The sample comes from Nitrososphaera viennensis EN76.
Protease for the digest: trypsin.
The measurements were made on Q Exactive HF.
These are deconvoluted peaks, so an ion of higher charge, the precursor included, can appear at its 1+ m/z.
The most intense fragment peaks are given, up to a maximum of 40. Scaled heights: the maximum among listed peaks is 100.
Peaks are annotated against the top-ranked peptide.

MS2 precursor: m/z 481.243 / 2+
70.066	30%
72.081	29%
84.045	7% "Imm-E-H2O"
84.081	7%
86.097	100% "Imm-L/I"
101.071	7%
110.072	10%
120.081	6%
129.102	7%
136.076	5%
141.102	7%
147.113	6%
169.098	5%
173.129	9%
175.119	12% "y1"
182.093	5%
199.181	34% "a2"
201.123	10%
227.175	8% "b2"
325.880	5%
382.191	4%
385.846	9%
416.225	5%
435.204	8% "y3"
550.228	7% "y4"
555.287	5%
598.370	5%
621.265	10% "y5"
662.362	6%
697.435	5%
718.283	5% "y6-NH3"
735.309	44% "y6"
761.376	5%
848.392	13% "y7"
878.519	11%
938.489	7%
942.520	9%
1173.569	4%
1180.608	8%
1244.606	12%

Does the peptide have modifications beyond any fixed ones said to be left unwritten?
No modification to report.

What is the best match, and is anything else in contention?
ILNADMER
Posterior probability: 99%

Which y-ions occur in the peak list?
y1, y3, y4, y5, y6 and y7.

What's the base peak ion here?
The identity of the m/z 86.097 peak is Imm-L/I: the immonium ion of leucine or isoleucine.

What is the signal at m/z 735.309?
m/z 735.309 is y6: the last 6 residues (NADMER), charge 1+.

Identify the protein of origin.
Copper resistance protein CopD (NVIE_013130, A0A060HJ45), residues 113 to 120.